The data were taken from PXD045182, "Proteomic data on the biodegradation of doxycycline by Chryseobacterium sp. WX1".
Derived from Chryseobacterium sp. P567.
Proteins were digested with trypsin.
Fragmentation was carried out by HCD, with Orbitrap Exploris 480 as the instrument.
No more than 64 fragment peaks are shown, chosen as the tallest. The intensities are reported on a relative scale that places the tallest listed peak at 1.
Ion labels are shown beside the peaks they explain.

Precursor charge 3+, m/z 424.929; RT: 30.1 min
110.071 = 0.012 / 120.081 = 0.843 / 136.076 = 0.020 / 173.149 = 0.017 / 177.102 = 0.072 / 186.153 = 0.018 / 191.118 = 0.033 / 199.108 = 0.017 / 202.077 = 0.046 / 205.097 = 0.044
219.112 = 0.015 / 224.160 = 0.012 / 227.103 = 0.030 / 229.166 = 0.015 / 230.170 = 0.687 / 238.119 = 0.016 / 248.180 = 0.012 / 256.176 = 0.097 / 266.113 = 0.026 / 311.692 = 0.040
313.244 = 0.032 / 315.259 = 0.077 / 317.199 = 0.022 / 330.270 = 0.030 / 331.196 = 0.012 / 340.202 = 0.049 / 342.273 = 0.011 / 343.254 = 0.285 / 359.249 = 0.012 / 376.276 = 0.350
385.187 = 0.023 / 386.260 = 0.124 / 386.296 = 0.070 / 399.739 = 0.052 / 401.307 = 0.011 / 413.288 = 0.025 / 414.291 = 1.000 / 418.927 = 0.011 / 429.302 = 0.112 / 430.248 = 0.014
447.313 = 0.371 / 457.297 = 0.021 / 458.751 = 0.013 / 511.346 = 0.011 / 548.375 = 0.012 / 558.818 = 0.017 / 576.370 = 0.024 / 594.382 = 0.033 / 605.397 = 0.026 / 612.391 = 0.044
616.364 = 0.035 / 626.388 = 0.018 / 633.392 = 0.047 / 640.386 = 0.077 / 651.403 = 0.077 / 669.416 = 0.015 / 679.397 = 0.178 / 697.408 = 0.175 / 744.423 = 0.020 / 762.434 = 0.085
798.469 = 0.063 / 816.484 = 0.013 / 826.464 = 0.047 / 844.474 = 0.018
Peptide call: no reliable match
Neutral mass: 1271.765 Da